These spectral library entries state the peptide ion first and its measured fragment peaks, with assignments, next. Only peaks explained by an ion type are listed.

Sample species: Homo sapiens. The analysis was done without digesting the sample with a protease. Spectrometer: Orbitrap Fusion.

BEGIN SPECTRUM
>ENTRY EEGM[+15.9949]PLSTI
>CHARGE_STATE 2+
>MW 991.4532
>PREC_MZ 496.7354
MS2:
102.0548|1039 = a1
132.1019|5908 = y1
215.1391|1054 = y2-H2O
231.0981|1582 = a2
233.1501|5420 = y2
241.0819|3877 = b2-H2O
280.1661|1866 = internal PLS-H2O
298.1039|3872 = b3-H2O
298.1758|2357 = internal PLS
316.1147|2170 = b3
445.1392|10000 = b4-H2O
463.1489|3486 = b4
609.2886|1748 = b6-CH4SO
END SPECTRUM
Confidence in the match: secure, 99%

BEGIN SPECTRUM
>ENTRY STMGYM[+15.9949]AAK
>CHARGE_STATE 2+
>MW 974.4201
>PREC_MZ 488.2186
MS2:
104.0527|4199 = imm M
129.1024|1360 = y1-H2O
130.0861|626 = y1-NH3
136.0757|1266 = imm Y
143.0817|4033 = internal AA
147.1127|1357 = y1
161.0921|4604 = a2
171.0767|1388 = b2-H2O
189.0872|3069 = b2
218.1501|1532 = y2
219.0801|616 = internal M[+15.9949]A
221.0926|446 = internal GY
289.1874|2141 = y3
302.1172|456 = b3-H2O
352.1328|1399 = internal MGY
368.1276|1954 = internal GYM[+15.9949]
372.2248|2212 = y4-CH4SO
418.2096|543 = y4-H2O
436.2225|1310 = y4
439.1649|1166 = internal GYM[+15.9949]A
499.1683|801 = internal MGYM[+15.9949]
535.2882|1473 = y5-CH4SO
592.3101|9731 = y6-CH4SO
599.2867|1541 = y5
656.3077|9409 = y6
723.3499|10000 = y7-CH4SO
787.3483|5342 = y7
END SPECTRUM
Confidence in the match: secure, 99%

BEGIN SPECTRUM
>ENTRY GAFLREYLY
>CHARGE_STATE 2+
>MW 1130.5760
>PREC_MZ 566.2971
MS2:
101.0700|969 = a2
120.0810|3130 = imm F
136.0760|4395 = imm Y
182.0816|4194 = y1
276.1343|753 = b3
295.1658|814 = y2
545.3193|1333 = b5
646.3664|1749 = a6
657.3360|503 = b6-NH3
674.3630|3608 = b6
743.3704|1707 = y5
809.4319|7954 = a7
837.4269|10000 = b7
856.4567|3357 = y6
922.5166|9795 = a8
950.5110|3984 = b8
1003.5281|2494 = y7
END SPECTRUM
Confidence in the match: secure, 99%